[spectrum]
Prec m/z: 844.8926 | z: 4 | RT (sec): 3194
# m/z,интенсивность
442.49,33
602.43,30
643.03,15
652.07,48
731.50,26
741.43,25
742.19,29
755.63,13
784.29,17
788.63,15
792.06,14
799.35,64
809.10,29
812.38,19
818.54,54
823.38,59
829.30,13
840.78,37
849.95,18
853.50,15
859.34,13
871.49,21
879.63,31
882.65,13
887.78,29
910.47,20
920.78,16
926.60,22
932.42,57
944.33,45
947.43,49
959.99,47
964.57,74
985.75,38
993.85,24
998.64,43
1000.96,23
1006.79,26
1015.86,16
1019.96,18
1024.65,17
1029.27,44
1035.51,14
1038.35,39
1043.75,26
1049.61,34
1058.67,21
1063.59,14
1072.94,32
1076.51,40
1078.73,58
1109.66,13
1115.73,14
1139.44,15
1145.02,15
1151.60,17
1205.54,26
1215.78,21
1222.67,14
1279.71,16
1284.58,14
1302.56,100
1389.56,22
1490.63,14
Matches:
1. RKISSESFSSLGSDYLETSPEEESEC(+57.02)PVAR: 0.99
Backbone bonds with an ion: 17 of 29
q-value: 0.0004
Taxon: Pogona vitticeps
Neutral mass: 3375.541 Da
Order taken from the database: R1-S7, F8-S10, S13-D14, P27-R30
Identified fragments:
442.49: y4
602.43: y5
652.07: y11++
731.50: y6
741.43: b14++
788.63: b7
818.54: y7
823.38: b15++
840.78: p-H2O++++
879.63: b16++
944.33: b17++
947.43: y8
985.75: b18-H2O++
1029.27: b19-H2O++
1038.35: b19++
1049.61: y18++
1076.51: y9
1109.66: b10
1205.54: y10
1215.78: b22++
1222.67: b11
1279.71: b12
1284.58: y11-H2O
1302.56: y11
1389.56: y12
1490.63: y13

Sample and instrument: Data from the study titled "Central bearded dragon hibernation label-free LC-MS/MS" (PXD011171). Sample from Pogona vitticeps. The peptides result from digestion with trypsin. Tandem mass spectra were obtained on Orbitrap Fusion Lumos. The fragment scans are low resolution (about ±0.5 m/z).